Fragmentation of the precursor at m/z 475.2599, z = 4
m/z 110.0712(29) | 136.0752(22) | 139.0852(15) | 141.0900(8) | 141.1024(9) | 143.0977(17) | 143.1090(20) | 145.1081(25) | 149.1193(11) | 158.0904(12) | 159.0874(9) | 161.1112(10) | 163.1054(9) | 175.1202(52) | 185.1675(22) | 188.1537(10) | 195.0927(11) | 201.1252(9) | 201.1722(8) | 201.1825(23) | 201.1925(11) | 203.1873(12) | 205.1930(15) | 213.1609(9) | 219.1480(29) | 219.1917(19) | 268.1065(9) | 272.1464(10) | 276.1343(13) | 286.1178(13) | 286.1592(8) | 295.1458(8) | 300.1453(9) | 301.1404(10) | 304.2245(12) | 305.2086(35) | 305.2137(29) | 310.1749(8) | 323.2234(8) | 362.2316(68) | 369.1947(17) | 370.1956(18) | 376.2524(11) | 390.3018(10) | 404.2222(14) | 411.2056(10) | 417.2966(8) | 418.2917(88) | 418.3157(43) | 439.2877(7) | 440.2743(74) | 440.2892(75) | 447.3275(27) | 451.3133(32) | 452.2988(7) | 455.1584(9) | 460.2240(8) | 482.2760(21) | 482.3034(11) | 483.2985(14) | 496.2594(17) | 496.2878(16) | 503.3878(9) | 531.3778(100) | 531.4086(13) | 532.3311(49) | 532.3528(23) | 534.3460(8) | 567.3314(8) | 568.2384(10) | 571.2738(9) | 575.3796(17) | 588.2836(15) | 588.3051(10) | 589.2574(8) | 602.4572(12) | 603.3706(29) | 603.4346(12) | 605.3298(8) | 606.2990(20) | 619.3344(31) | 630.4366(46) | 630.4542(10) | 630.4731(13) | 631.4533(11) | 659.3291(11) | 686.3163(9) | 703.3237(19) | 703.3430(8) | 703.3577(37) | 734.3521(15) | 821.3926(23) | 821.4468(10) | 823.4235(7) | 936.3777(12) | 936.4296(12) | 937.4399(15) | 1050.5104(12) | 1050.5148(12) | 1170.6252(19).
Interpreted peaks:
- y1, 175.1202
- y3, 369.1947
- y4, 482.2760
- y5, 619.3344
- y5 2+, 310.1749
- y6, 734.3521
- y7, 821.3926
- y7 2+, 411.2056
- y8, 936.4296
- b1, 362.2316
- b3, 532.3311
- b4, 603.3706
- y1-NH3, 158.0904
- y2-NH3, 295.1458
- y13-H2O 2+, 703.3577
- a2, 447.3275
- a4, 575.3796
- imm(H), 110.0712
- intact tag, 305.2086
Assignment: (itraq8)-GLGAFVIDSDHLGHR
Confidence in the match: 99%
PTMs: an iTRAQ 8-plex tag on the N-terminus; Calculated mass: 1897.0113 Da; Matched intensity: 26%; Backbone bonds with an ion: 10 of 14; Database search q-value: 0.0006; Species: Felis catus; Residues whose order the peaks leave open: L2-G3, F5-I7, G13-H14

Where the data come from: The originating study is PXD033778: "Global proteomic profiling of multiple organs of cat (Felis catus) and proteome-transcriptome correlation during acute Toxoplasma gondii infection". Derived from Felis catus. Conditions of this sample: time: 7 days post-infection. The peptides come from proteins digested with trypsin. Run on TripleTOF 5600.